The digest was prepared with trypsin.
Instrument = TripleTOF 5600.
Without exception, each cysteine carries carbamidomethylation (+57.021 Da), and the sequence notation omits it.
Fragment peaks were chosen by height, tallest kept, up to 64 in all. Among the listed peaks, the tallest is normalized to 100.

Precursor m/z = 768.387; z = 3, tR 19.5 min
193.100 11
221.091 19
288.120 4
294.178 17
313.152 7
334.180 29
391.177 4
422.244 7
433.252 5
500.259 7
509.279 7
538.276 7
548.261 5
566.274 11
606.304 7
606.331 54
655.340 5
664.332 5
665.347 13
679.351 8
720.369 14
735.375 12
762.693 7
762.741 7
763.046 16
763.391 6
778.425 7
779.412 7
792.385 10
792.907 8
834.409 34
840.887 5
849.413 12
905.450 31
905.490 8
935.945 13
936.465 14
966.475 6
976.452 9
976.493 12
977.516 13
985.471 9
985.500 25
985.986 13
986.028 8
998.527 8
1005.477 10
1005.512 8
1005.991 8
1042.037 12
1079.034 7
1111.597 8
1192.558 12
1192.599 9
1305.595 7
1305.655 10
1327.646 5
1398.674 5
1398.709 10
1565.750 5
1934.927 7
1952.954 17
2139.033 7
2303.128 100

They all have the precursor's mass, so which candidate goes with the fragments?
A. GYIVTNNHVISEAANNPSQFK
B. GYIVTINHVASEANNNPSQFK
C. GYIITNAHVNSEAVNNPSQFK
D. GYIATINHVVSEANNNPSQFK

GYIVTNNHVISEAANNPSQFK, labeled A. Count of matched b and y ions: 25 for A, 17 for B, 15 for C and 15 for D.

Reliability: 99%
Fragment annotation: a2 = 193.100; b2 = 221.091; int(SEA) = 288.120; y2 = 294.178; int(PSQ) = 313.152; b3 = 334.180; y3 = 422.244; b4 = 433.252; y4 = 509.279; y5 = 606.331; b12-H2O²⁺ = 655.340; b12²⁺ = 664.332; y6 = 720.369; b14²⁺ = 735.375; b15²⁺ = 792.385; y7 = 834.409; b16-NH3²⁺ = 840.887; b16²⁺ = 849.413; y8 = 905.450; y17²⁺ = 935.945; y9 = 976.493; y18²⁺ = 985.500; b19²⁺ = 1005.477; y19²⁺ = 1042.037; b20²⁺ = 1079.034; b10 = 1111.597; y11 = 1192.558; y12 = 1305.655; b12 = 1327.646; b13 = 1398.709; b15-H2O = 1565.750; y18-NH3 = 1952.954; b20-H2O = 2139.033